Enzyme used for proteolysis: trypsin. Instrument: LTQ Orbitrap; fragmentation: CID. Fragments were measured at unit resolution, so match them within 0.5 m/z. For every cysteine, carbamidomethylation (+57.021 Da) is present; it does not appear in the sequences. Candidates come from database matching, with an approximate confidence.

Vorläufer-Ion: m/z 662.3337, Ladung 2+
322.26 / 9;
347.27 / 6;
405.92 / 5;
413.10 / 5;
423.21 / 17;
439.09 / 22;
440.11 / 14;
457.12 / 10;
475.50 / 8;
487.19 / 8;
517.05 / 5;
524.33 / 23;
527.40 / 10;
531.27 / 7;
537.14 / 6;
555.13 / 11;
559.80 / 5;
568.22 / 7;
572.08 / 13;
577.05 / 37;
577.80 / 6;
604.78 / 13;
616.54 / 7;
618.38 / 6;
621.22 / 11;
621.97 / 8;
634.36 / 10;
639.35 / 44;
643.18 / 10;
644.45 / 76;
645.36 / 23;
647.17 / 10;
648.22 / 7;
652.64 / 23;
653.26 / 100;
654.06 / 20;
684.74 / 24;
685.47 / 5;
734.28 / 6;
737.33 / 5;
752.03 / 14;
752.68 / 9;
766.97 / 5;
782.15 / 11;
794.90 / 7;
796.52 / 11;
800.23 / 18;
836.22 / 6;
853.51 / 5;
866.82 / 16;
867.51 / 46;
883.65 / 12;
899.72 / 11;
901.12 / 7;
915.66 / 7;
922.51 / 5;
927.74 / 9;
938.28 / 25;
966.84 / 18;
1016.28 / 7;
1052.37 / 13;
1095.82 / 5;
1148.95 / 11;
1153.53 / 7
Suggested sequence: GLTNADLDTTFR (99%)
Molecular formula: C56H90N16O21
Calculated mass: 1322.6466 Da
Precursor error: +4.7 ppm
Explained intensity: 48%
Cleavages seen: 9 of 11
Measured neutral mass: 1322.653 Da
Fragment assignments: 322.26 is y2, 423.21 is y3, 439.09 is b5-H2O, 457.12 is b5, 524.33 is y4, 555.13 is b6-NH3, 572.08 is b6, 577.05 is y10 2+, 621.22 is y5-H2O, 639.35 is y5, 653.26 is precursor-H2O 2+, 734.28 is y6-H2O, 752.03 is y6, 782.15 is b8-H2O, 800.23 is b8, 867.51 is y7, 901.12 is b9, 938.28 is y8, 1052.37 is y9, 1153.53 is y10